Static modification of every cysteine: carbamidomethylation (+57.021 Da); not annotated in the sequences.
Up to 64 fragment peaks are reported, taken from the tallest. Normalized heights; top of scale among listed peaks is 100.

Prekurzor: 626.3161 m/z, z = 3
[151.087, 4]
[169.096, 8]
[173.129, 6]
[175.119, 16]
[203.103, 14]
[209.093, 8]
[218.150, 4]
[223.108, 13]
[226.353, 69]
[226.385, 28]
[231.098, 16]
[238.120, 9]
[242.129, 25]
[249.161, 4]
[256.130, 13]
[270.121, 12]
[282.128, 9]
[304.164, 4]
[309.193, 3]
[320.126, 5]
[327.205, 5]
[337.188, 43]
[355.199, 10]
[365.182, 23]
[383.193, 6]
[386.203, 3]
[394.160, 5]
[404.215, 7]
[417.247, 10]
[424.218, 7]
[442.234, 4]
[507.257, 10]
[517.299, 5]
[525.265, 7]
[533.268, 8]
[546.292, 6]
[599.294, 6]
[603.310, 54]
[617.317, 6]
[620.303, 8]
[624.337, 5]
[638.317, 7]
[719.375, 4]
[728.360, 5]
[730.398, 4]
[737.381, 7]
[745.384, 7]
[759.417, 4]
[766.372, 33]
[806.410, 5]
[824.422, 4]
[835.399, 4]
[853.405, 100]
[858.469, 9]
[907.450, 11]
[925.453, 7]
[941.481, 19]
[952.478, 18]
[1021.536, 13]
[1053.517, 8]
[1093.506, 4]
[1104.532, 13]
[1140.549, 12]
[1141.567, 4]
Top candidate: EPGVPASVSTVSYGELER (confidence 99%)
Mods: none; Error: +2.7 ppm; Protein's organism: Homo sapiens; Measured neutral mass: 1875.926 Da
Interpreted peaks: 169.10 = internal PA, 175.12 = y1, 209.09 = b2-H2O, 256.13 = a3, 304.16 = y2, 355.20 = a4, 365.18 = b4-H2O, 383.19 = b4, 417.25 = y3, 533.27 = b6-H2O, 546.29 = y4, 603.31 = y5, 620.30 = y11++, 638.32 = b7, 719.38 = b8-H2O, 737.38 = b8, 766.37 = y6, 806.41 = b9-H2O, 824.42 = b9, 835.40 = y7-H2O, 853.41 = y7, 907.45 = b10-H2O, 925.45 = b10, 952.48 = y8, 1053.52 = y9, 1140.55 = y10

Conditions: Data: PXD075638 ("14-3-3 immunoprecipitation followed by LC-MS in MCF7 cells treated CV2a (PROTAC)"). organism=Homo sapiens. The study tests whether a molecular glue-based PROTAC (CV2a), linking a 14-3-3/ERα stabilizer to a VHL ligand, stabilizes the 14-3-3/ERα complex in cells. MCF7 cells were treated with vehicle (DMSO) or 10 µM CV2a for 6 or 24 h, and endogenous 14-3-3 was immunoprecipitated and its interactors were profiled by label-free LC-MS/MS. Sample details: strain: MCF7; material: cells; extract: pan-14-3-3 immunoprecipitation. Protease: trypsin. The instrument in this experiment was Orbitrap Exploris 480; ions were fragmented by HCD.